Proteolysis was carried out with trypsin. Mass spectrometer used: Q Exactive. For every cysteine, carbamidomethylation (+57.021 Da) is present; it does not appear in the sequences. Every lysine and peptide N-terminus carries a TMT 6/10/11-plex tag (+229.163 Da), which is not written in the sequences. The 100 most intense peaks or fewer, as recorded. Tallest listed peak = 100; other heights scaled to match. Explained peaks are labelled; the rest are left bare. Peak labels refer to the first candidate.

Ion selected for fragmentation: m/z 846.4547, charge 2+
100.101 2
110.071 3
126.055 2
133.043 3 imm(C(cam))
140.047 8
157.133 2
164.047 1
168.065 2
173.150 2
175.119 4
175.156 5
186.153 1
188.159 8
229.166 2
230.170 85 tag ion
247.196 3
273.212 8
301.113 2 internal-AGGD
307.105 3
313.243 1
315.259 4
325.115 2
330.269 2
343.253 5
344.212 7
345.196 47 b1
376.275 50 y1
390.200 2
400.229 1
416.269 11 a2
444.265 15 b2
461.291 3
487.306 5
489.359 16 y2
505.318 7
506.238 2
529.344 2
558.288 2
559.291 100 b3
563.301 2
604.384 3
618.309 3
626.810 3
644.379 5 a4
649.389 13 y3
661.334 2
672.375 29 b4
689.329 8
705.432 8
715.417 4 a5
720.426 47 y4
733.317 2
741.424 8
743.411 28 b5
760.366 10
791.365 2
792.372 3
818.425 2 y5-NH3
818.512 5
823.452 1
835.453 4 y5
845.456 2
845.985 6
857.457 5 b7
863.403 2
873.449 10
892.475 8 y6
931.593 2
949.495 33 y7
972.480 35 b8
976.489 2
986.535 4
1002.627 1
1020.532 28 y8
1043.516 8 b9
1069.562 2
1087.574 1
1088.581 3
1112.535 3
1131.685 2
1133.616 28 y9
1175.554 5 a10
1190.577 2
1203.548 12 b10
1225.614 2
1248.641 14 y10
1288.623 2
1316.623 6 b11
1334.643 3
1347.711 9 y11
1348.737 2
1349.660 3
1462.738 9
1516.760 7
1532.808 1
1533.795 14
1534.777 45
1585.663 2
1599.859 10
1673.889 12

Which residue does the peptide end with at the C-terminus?
The residue is lysine (K).

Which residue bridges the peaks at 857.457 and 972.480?
gap=115.023; residue=aspartate (D); residue mass=115.027

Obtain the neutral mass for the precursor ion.
Neutral mass = 2 × (m/z − 1.00728) = 1690.895 Da.

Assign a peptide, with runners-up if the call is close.
DVDLAGGDACLK
Confidence in the match: 0.99

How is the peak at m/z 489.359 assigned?
At m/z 489.359 the ion is y2, which denotes the last 2 residues (LK), charge 1+.